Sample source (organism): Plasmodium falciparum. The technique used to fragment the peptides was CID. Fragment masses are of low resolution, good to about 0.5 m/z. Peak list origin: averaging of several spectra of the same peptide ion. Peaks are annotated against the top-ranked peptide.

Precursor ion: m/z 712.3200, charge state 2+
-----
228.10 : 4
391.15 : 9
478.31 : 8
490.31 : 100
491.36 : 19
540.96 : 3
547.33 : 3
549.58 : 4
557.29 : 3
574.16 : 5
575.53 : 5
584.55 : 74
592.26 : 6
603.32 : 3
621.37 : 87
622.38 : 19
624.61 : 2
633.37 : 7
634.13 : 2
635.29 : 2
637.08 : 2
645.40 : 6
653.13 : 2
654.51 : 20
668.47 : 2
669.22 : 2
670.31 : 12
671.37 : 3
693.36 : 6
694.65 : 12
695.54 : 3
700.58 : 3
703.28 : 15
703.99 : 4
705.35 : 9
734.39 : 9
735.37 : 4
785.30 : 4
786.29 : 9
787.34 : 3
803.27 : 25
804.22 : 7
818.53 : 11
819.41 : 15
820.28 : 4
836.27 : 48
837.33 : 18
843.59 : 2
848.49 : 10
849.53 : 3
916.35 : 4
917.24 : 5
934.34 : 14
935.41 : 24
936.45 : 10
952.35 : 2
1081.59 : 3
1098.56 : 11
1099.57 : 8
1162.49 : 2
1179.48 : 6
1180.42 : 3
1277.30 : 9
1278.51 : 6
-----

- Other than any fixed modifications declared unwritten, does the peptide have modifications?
  Yes. To report: phosphorylation on S3.

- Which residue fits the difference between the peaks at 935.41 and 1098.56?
  The gap amounts to 163.15; the matching residue is tyrosine (Y) at residue mass 163.06.

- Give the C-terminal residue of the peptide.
  The residue is lysine (K).

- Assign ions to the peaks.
  490.31 y4; 621.37 y5; 734.39 y6; 848.49 y7; 935.41 y8; 1098.56 y9; 633.37 y10++; 803.27 b7; 934.34 b8; 603.32 y5-H2O; 1081.59 y9-NH3; 584.55 y10-H3PO4++; 228.10 b3-H3PO4; 391.15 b4-H3PO4; 478.31 b5-H3PO4; 592.26 b6-H3PO4; 705.35 b7-H3PO4; 785.30 b7-H2O; 786.29 b7-NH3; 836.27 b8-H3PO4; 916.35 b8-H2O; 917.24 b8-NH3; 1179.48 b11-H3PO4; 703.28 parent-H2O++; 491.36 y4 M+1; 622.38 y5 M+1; 735.37 y6 M+1; 787.34 b7-NH3 M+1; 804.22 b7 M+1; 837.33 b8-H3PO4 M+1; 849.53 y7 M+1; 936.45 y8 M+1; 1099.57 y9 M+1; 1180.42 b11-H3PO4 M+1

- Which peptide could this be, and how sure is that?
  SAS[Phospho]YSNIMPFVK
Match confidence: probable, 95%
Not ruled out: none

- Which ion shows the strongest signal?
  m/z 490.31 is y4: the last 4 residues (PFVK), charge 1+.

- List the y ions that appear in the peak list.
  y4, y5, y6, y7, y8, y9 and y10.

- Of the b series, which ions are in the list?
  b7 and b8.